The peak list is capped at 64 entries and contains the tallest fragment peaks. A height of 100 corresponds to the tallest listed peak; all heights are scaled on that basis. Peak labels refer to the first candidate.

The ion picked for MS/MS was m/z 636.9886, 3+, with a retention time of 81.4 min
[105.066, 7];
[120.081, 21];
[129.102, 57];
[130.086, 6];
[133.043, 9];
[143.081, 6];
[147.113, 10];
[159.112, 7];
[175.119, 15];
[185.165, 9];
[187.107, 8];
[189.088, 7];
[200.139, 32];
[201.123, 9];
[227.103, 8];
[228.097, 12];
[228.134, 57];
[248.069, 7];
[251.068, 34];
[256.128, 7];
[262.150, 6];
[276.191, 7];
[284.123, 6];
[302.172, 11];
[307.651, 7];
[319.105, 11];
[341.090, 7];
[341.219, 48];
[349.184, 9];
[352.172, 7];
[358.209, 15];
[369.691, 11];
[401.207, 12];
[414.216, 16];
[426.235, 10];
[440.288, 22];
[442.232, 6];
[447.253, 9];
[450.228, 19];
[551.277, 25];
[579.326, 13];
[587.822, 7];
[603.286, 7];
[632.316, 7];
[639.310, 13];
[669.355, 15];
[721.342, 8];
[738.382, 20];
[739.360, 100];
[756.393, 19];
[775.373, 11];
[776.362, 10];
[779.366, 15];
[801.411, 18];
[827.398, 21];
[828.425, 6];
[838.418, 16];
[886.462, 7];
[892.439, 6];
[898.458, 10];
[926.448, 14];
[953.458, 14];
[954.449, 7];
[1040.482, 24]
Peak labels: 175.119: y1 +R; 262.150: y2 +S; 349.184: y3 +S; 450.228: y4 +T; 551.277: y5 +T; 739.360: y7 +TS; 838.418: y8 +V; 953.458: y9 +D; 1040.482: y10 +S; 228.134: b2 +[+57.0215]-VA; 341.219: b3 +L; 440.288: b4 +V; 669.355: b6 +ND; 756.393: b7 +S; 721.342: y7-H2O; 776.362: y15-NH3++; 738.382: b7-H2O; 129.102: a1; 200.139: a2; 189.088: internal TS; 201.123: internal SL; 442.232: internal LVND
Possible identities:
#1 [+57.0215]-VALVNDSLSDVTSTTSSR: likely, 75%
#2 anything else: long shot, 25%
Measured neutral mass: 1907.944 Da

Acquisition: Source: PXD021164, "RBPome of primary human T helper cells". Sample species: Homo sapiens. Experimental condition: material: induced regulatory CD4+ T cells; treatment: UV crosslinking; extract: oligo-dT RNA interactome capture eluate, RNase treated. Protease for the digest: trypsin. Fragmentation was carried out by HCD, with Q Exactive HF as the instrument.